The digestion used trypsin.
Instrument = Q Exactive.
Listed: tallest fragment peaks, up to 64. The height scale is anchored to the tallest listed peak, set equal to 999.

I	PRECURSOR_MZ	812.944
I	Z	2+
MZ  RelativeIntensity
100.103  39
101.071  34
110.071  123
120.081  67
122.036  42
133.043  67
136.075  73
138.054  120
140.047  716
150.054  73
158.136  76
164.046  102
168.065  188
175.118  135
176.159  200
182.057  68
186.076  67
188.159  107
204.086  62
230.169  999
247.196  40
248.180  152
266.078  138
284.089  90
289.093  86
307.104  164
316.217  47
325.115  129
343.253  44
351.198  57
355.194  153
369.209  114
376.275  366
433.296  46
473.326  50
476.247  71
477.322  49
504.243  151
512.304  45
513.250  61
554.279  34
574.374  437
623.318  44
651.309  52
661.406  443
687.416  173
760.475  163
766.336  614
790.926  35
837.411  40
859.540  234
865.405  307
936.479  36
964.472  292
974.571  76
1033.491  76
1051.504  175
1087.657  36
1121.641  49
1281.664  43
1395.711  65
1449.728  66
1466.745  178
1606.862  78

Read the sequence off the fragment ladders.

Precursor m/z 812.944 at 2+ works out to 1623.873 Da neutral mass.

y ions, from the C-terminus, starting at water plus a proton (19.018):
y1 376.275: +357.257 = K(+229.16)
y2 477.322: +101.047 = T
y3 574.374: +97.052 = P
y4 661.406: +87.032 = S
y5 760.475: +99.069 = V
y6 859.540: +99.065 = V
y7 974.571: +115.031 = D
y8 1121.641: +147.070 = F
y9 1281.664: +160.023 = C(+57.02)
Final y -> MH+: 343.22 = N with the terminal +229.16

Starting from a proton (1.007), the b series reads from the N-terminus:
b2 504.243: +503.236 = a gap consistent with C(+57.02) + N, after taking off the terminal +229.16
b3 651.309: +147.066 = F
b4 766.336: +115.027 = D
b5 865.405: +99.069 = V
b6 964.472: +99.067 = V
b7 1051.504: +87.032 = S
Remaining mass between the last b ion and MH+ - H2O: 555.37 = residues left unassigned

[+229.1629]-NC[+57.0215]FDVVSPTK[+229.1629] matches; calculated mass 1623.870 Da.

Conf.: secure, 99%
Ion assignments:
120.081	F immonium
133.043	C(cam) immonium
230.169	intact tag
316.217	a1
376.275	y1
476.247	a2
477.322	y2
504.243	b2
574.374	y3
623.318	a3
651.309	b3
661.406	y4
760.475	y5
766.336	b4
837.411	a5
859.540	y6
865.405	b5
936.479	a6
964.472	b6
974.571	y7
1033.491	b7-H2O
1051.504	b7
1121.641	y8
1281.664	y9